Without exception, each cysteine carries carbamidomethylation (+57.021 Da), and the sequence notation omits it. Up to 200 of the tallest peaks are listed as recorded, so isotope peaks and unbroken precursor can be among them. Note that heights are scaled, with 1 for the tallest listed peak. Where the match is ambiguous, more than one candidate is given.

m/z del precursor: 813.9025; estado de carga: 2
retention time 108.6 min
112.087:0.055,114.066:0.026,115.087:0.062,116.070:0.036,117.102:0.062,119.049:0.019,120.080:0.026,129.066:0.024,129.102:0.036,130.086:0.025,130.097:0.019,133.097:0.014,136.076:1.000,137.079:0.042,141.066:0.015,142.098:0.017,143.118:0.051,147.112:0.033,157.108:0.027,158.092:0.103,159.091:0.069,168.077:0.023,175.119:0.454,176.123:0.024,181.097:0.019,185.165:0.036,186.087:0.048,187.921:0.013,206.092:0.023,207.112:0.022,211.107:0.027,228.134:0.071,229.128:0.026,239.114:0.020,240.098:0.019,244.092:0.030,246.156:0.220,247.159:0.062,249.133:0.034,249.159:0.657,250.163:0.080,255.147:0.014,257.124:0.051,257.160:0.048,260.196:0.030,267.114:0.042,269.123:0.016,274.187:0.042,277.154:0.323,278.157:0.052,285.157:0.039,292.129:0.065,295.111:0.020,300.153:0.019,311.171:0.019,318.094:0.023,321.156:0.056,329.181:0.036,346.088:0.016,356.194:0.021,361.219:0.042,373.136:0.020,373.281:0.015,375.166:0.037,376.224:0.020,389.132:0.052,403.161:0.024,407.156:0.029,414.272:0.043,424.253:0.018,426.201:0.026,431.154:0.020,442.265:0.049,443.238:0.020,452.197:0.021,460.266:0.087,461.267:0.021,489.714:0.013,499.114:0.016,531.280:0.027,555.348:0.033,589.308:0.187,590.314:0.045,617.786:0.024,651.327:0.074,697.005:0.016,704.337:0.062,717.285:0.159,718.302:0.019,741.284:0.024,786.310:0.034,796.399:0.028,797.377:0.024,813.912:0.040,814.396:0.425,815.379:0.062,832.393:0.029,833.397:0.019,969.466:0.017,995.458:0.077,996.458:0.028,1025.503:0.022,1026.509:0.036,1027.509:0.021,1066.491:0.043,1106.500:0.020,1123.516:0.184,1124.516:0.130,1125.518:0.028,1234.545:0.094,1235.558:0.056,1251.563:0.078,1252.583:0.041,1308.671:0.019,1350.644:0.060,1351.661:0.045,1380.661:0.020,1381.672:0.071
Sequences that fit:
1. YLVQGAYQDEWVR	very strong
Chemical formula: C75H107N19O22
Calculated mass: 1625.7838 Da
Share of listed intensity explained: 62%
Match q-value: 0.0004
Measured neutral mass: 1625.790 Da
Fragment matches:
y1 175.12
y2 274.19
y3 460.27
y4 589.31
y5 704.34
y6 832.39
y7 995.46
y8 1066.49
y9 1123.52
y10 1251.56
y11 1350.64
b2 277.15
b3 376.22
y1-H2O 157.11
y1-NH3 158.09
y2-NH3 257.16
y3-NH3 443.24
y7-NH3²⁺ 489.71
y10-NH3 1234.55
a2 249.16
internal GA 129.07
internal QG 186.09
internal VQ 228.13
internal QD 244.09
internal QGA 257.12
internal VQG 285.16
internal YQ 292.13
internal VQGA 356.19
internal QDE 373.14
internal YQD 407.16
internal DEW 431.15
R-NH3 immonium 112.09
Y immonium 136.08
W immonium 159.09
Y immonium+i 137.08
y1+i 176.12
a2+i 250.16
b2+i 278.16
y3+i 461.27
y4+i 590.31
y6+i 833.40
y7+i 996.46
y9+i 1124.52
y9+2i 1125.52
y10-NH3+i 1235.56

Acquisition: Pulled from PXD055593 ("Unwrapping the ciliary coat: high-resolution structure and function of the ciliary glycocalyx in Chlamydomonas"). The sample originates from Chlamydomonas reinhardtii. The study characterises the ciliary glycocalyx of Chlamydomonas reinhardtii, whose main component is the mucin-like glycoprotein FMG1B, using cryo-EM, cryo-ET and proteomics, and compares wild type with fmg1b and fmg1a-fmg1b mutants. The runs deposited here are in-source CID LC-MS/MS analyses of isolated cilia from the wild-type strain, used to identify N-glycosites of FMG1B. The sample: strain: M32; genotype: wild type; material: isolated cilia. The protease used was trypsin. Precursors were fragmented using HCD; instrument: Q Exactive HF.